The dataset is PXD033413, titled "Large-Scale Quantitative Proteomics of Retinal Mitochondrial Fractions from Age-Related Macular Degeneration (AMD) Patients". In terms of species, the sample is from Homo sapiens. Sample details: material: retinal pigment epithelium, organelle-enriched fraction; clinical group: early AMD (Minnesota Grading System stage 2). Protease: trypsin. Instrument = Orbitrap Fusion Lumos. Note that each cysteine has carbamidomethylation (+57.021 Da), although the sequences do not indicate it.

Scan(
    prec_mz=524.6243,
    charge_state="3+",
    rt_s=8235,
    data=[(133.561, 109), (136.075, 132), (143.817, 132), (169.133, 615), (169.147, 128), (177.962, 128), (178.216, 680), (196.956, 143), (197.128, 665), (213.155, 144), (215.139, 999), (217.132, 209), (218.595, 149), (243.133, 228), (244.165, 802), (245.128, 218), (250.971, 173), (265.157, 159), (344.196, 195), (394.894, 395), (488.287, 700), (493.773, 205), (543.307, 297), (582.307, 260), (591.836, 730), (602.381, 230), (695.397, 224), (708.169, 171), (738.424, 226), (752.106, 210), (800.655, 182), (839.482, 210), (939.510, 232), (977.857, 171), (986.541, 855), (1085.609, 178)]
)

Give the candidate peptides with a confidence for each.
ELFPVFTHLPFPK
Conf.: near certain

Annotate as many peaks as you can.
169.133 is internal PV-CO, 197.128 is internal PV, 215.139 is a2, 217.132 is internal FP-CO, 243.133 is b2, 244.165 is y2, 245.128 is internal FP, 344.196 is internal FPV, 394.894 is y10+++, 488.287 is y4, 493.773 is y8++, 543.307 is y9++, 582.307 is b10-H2O++, 591.836 is y10++, 738.424 is y6, 839.482 is y7, 986.541 is y8, 1085.609 is y9